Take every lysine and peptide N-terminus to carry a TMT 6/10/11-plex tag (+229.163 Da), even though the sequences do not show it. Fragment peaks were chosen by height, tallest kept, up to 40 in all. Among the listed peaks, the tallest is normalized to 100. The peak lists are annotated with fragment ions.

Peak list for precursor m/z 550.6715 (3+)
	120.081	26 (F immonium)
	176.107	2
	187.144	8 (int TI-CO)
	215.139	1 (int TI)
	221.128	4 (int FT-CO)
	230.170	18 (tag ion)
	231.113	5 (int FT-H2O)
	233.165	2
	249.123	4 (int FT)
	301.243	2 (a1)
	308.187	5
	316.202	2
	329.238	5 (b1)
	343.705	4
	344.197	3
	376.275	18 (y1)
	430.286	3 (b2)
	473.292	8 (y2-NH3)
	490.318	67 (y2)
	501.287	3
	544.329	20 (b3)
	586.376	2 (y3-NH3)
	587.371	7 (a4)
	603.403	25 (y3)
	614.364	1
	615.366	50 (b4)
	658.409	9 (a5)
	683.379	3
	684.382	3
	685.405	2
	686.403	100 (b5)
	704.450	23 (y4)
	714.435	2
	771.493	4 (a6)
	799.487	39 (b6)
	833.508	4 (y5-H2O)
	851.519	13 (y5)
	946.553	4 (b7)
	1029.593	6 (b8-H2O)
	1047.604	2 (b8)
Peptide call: VTNAAIFTINK
Probability: 0.99
Precursor mass error: +0.5 ppm
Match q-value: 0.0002

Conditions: Sample species: Drosophila melanogaster. Sample details: run type: fraction series; strain: w1118; material: thorax (skeletal muscle), male; mixed conditions: age 1 week and 8 weeks; fraction: 12. Enzyme: trypsin. The spectra come from Orbitrap Fusion, and fragmentation was by HCD.